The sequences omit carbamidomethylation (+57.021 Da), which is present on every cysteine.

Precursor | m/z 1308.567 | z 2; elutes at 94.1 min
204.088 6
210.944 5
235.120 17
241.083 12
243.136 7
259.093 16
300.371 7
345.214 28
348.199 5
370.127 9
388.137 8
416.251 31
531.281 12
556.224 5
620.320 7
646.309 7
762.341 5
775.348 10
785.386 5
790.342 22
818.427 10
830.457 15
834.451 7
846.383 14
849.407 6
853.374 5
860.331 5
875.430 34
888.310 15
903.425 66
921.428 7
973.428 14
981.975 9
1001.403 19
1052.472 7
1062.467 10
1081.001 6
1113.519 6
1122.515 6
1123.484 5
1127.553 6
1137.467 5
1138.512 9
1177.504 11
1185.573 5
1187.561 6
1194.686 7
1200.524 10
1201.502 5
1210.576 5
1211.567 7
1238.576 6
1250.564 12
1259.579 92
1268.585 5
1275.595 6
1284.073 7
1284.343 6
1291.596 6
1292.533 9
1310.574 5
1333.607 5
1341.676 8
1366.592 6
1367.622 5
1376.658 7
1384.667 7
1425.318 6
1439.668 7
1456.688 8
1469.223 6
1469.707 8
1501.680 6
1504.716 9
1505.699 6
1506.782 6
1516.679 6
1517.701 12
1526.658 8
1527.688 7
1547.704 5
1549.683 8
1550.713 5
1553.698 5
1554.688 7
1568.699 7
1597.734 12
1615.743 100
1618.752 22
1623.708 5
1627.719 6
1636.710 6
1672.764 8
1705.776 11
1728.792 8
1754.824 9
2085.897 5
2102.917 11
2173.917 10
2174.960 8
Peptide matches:
- IEDS[Phospho]EPHIPLIDDTDAEDDAPTK (99%)
Mods: phosphorylation on S4 | Elemental formula: C107H167N26O48P | Intensity explained: 53% | Cleavages seen: 13 of 22 | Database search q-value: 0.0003 | From protein: Plasma membrane calcium-transporting ATPase 1 (ATP2B1, P20020) | Residues: 1152-1174 | Observed mass: 2615.119 Da
Annotated peaks: 235.12 is internal PH, 243.14 is b2, 345.21 is y3, 416.25 is y4, 531.28 is y5, 556.22 is b5-H3PO4, 646.31 is y6, 775.35 is y7, 790.34 is b7-H3PO4, 846.38 is y8, 888.31 is b7, 903.43 is b8-H3PO4, 981.98 is y18(2+), 1001.40 is b8, 1062.47 is y10, 1081.00 is y20-H3PO4(2+), 1138.51 is y21-H3PO4(2+), 1177.50 is y11, 1259.58 is precursor-H3PO4(2+), 1292.53 is y12, 1341.68 is b12-H3PO4, 1439.67 is b12, 1456.69 is b13-H3PO4, 1501.68 is y14-NH3, 1554.69 is b13, 1597.73 is y15-H2O, 1615.74 is y15, 1672.76 is b15-H3PO4, 1728.79 is y16, 2085.90 is b18, 2102.92 is b19-H3PO4, 2173.92 is b20-H3PO4

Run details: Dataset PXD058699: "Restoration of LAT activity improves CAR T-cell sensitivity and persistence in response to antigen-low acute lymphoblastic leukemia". The biological source of the sample is Homo sapiens. Digestion of the proteins employed trypsin. Fragmentation by HCD; spectra measured on Q Exactive HF-X.